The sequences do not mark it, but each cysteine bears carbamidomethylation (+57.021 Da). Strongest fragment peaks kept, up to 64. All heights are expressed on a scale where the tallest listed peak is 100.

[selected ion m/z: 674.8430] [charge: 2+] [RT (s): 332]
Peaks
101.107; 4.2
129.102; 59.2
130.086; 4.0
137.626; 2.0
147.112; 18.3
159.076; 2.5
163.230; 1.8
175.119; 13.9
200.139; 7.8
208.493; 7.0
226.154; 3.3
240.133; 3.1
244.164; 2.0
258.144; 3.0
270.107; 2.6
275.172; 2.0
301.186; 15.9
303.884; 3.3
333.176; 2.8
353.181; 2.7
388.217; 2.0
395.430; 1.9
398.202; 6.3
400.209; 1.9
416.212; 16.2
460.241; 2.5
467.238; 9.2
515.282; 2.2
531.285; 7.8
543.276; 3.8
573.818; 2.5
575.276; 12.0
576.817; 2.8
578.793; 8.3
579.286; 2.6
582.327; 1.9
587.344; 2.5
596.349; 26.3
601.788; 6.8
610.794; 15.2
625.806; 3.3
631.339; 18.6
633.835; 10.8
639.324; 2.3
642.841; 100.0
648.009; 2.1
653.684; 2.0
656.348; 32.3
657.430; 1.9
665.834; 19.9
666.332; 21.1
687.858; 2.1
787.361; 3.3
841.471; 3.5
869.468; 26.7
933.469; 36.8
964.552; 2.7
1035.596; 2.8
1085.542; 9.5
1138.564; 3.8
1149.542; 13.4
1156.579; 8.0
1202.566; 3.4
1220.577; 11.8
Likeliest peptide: KASEPKEVM[+15.9949]GEK [confident, 99%]
Monoisotopic mass: 1347.6704 Da
Share of listed intensity explained: 69%
From protein: Mitochondrial inner membrane m-AAA protease component AFG3L2 (AFG3L2, Q9Y4W6)
Location: 85-96
Protein's organism: Homo sapiens
Observed mass: 1347.671 Da
Peak labels: 101.107 a1; 129.102 y1-H2O; 130.086 y1-NH3; 147.112 y1; 200.139 b2; 258.144 y2-H2O; 333.176 y3; 388.217 a4; 398.202 b4-H2O; 416.212 b4; 467.238 y8^2; 515.282 y5-CH4SO; 543.276 y10-CH4SO^2; 575.276 y10^2; 578.793 y11-CH4SO^2; 601.788 b11^2; 610.794 y11^2; 642.841 prec-CH4SO^2; 665.834 prec-H2O^2; 666.332 prec-NH3^2; 841.471 a8; 869.468 b8; 933.469 y8; 1085.542 y10-CH4SO; 1138.564 b11-CH4SO; 1149.542 y10; 1156.579 y11-CH4SO; 1202.566 b11; 1220.577 y11

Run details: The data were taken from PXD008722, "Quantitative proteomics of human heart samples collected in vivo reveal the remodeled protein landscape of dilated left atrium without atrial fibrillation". The sample was obtained from Homo sapiens. Proteins were proteolysed with trypsin. Mass spectrometer Q Exactive, fragmentation HCD.